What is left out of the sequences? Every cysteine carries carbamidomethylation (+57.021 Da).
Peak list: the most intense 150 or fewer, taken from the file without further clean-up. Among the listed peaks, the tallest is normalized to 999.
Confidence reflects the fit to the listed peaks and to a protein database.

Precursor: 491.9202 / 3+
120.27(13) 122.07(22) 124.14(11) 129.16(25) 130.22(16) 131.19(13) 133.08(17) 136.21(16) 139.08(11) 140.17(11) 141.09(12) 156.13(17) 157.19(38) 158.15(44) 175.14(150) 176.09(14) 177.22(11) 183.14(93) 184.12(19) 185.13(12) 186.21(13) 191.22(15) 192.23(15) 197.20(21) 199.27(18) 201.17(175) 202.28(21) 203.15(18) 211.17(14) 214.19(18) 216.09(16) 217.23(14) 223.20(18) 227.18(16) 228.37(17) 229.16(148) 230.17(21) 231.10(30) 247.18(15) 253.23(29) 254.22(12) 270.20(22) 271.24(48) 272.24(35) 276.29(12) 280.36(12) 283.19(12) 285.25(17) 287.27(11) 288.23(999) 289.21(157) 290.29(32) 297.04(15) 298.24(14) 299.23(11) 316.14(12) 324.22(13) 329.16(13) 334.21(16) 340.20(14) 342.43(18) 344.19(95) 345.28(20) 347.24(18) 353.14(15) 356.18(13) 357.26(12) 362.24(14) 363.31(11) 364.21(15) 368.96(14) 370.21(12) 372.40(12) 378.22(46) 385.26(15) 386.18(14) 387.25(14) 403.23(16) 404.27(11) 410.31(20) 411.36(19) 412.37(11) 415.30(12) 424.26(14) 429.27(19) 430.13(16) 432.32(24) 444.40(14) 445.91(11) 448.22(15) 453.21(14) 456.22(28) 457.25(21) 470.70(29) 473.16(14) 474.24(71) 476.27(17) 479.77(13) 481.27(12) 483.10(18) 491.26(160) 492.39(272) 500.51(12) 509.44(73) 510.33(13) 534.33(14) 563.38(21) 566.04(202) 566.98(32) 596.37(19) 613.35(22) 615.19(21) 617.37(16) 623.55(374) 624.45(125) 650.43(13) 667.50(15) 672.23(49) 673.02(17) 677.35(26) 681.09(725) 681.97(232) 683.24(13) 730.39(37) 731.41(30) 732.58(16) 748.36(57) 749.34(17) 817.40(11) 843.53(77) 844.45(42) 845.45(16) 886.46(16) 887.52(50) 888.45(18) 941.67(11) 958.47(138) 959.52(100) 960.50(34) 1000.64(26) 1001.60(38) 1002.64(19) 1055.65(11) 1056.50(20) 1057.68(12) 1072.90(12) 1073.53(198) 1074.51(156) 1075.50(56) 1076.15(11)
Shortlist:
1) IDDLLRANCDLR - 99%
Modified residues: only the fixed ones | Mass error: -1.2 ppm | Matched intensity: 46% | Bond coverage: 9 of 11 | Neutral mass: 1472.739 Da | Stretches of unproven order: L5-R6, C9-D10
Ions assigned: 157.19 (y1-H2O); 158.15 (y1-NH3); 175.14 (y1); 201.17 (a2); 229.16 (b2); 270.20 (y2-H2O); 271.24 (y2-NH3); 288.23 (y2); 344.19 (b3); 456.22 (b8 2+); 509.44 (y8 2+); 563.38 (y4); 566.04 (y9 2+); 623.55 (y10 2+); 677.35 (y5); 681.09 (y11 2+); 730.39 (y6-H2O); 748.36 (y6); 749.34 (y6 isotope)

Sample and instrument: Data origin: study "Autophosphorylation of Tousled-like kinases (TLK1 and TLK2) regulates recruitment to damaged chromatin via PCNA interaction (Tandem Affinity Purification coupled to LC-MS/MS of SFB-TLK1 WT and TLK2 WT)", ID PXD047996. The sample was taken from Homo sapiens. SFB-tagged bait transfected into HEK293T; streptavidin then S-protein tandem affinity purification; short in-gel trypsin digestion; C18 nanoLC (Xselect CSH, 100 min) on Orbitrap Fusion, top-10 DDA with HCD, ion-trap MS2. Sample details: strain: HEK293T; material: cell lysate, soluble fraction; genotype: overexpression of SFB-tagged TLK2 wild type; treatment: bait SFB-TLK2; time: 24 hours after transfection; medium: DMEM with 10% fetal bovine serum; extract: tandem affinity purification (streptavidin, S-protein). Instrument: Orbitrap Fusion. Fragments were measured at unit resolution, so match them within 0.5 m/z.